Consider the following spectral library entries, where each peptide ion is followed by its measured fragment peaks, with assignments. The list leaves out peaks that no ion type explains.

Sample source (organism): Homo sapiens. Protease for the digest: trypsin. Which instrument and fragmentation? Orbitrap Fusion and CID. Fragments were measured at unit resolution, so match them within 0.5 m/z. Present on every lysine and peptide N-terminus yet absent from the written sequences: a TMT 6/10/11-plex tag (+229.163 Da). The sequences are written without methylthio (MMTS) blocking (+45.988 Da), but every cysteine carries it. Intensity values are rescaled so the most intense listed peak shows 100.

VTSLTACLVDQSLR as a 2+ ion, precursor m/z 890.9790
1453.9/17.3 [y13 M+1] 1452.8/16.4 [y13] 1351.7/5.4 [y12] 1278.7/63.0 [b10] 1163.6/16.0 [b9] 1151.5/13.3 [y10] 1064.6/13.7 [b8] 979.6/7.0 [y8]
951.4/7.5 [b7] 731.5/12.2 [b5] 717.4/7.4 [y6] 630.4/12.8 [b4] 619.3/8.8 [y5 M+1] 618.3/24.5 [y5] 602.4/7.7 [a4] 504.3/21.2 [y4 M+1]
503.3/100.0 [y4] 485.3/16.1 [y4-H2O] 430.3/6.5 [b2] 329.4/10.5 [b1]
Confidence: 99%

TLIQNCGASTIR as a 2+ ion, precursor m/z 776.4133
1377.9/15.6 [b11] 1359.8/13.9 [b11-H2O] 1264.6/13.7 [b10] 1222.7/11.5 [y11 M+1] 1221.7/59.7 [y11] 1163.5/15.5 [b9] 1108.6/64.5 [y10] 1076.7/31.9 [b8]
978.4/12.1 [y9-NH3] 867.5/33.6 [y8] 799.5/20.2 [b5] 767.3/100.0 [parent-H2O++] 753.3/14.9 [y7] 736.4/23.9 [y7-NH3] 685.5/42.1 [b4] 604.3/12.9 [y6]
557.5/66.2 [b3] 529.5/13.2 [a3] 444.3/71.9 [b2] 426.4/13.8 [b2-H2O] 331.3/39.1 [b1] 303.3/10.9 [a1]
Confidence: 99%

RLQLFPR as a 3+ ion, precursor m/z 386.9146
610.4/21.6 [b3-NH3] 532.2/38.6 [y4] 499.3/12.2 [b2] 493.0/31.0 [b6++] 482.3/16.5 [b2-NH3] 444.3/100.0 [b5++] 419.3/53.4 [y3] 381.1/38.6 [parent-H2O+++]
370.8/36.5 [b4++] 314.2/10.8 [b3++] 272.2/46.1 [y2] 255.1/12.7 [y2-NH3] 250.3/6.9 [b2++] 193.7/7.8 [b1++] 175.1/14.0 [y1] 158.1/6.5 [y1-NH3]
120.1/13.8 [F immonium]
Confidence: 99%